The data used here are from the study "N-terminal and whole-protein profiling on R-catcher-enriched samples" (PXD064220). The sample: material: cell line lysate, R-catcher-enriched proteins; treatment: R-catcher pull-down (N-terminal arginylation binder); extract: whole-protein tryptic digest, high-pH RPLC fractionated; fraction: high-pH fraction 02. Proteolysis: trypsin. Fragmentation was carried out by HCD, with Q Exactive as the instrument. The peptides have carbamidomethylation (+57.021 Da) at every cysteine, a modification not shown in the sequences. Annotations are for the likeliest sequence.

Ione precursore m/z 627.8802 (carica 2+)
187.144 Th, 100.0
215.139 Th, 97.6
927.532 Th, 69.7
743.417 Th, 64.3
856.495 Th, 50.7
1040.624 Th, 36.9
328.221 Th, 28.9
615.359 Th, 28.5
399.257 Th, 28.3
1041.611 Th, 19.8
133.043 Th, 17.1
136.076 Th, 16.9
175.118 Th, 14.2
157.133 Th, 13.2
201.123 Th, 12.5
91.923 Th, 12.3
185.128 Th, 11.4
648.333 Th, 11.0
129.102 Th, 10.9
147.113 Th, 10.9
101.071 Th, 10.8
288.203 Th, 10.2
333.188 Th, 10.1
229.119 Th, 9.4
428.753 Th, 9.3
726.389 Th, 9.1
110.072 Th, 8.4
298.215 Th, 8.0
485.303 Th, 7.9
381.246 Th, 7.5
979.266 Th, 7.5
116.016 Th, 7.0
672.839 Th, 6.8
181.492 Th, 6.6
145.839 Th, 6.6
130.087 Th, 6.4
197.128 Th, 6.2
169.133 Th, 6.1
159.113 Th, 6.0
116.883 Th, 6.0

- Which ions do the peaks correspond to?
  y1 +R = 175.118; y2 +L = 288.203; y5 +QQA = 615.359; y6 +Q = 743.417; y7 +I = 856.495; y7++ = 428.753; y8 +A = 927.532; y9 +L = 1040.624; b2 +TL = 215.139; b3 +L = 328.221; b4 +A = 399.257; y6-NH3 = 726.389; b2-H2O = 197.128; b4-H2O = 381.246; a2 = 187.144; internal LA-CO = 157.133; internal LA = 185.128; internal LLA = 298.215; Q immonium = 101.071

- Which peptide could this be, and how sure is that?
  TLLAIQQQALR
Assignment confidence: 0.99

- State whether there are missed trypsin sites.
  Missed cleavages: none.

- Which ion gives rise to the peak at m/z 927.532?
  m/z 927.532, ion y8, the last 8 residues (AIQQQALR), charge 1+.

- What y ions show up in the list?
  y1, y2, y5, y6, y7, y8 and y9.